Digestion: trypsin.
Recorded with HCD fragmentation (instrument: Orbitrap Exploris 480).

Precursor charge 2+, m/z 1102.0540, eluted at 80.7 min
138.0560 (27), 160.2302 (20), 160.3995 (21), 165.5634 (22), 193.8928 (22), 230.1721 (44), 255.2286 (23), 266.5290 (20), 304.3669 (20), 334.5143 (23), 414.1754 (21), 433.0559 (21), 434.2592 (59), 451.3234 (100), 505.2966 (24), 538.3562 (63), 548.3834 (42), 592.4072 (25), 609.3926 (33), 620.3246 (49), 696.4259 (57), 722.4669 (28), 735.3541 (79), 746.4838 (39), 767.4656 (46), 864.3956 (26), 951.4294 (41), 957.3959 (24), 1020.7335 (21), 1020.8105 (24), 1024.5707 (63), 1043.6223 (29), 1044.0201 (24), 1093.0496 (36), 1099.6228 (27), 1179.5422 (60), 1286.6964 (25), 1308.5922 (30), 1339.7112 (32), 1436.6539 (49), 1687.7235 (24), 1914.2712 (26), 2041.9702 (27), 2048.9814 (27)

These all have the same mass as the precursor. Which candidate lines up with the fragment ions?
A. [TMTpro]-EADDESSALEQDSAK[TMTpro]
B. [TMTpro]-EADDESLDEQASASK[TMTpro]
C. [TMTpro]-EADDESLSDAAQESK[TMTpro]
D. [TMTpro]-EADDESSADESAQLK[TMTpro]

Candidate B.

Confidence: almost certain
Interpreted peaks: y1 +K[TMTpro] (451.3234), y2 +S (538.3562), y3 +A (609.3926), y4 +S (696.4259), y5 +A (767.4656), y7 +EQ (1024.5707), y10 +SLD (1339.7112), b1 +[TMTpro]-E (434.2592), b2 +A (505.2966), b3 +D (620.3246), b4 +D (735.3541), b5 +E (864.3956), b6 +S (951.4294), b8 +LD (1179.5422), b9 +E (1308.5922), b10 +Q (1436.6539), precursor-18^2 (1093.0496)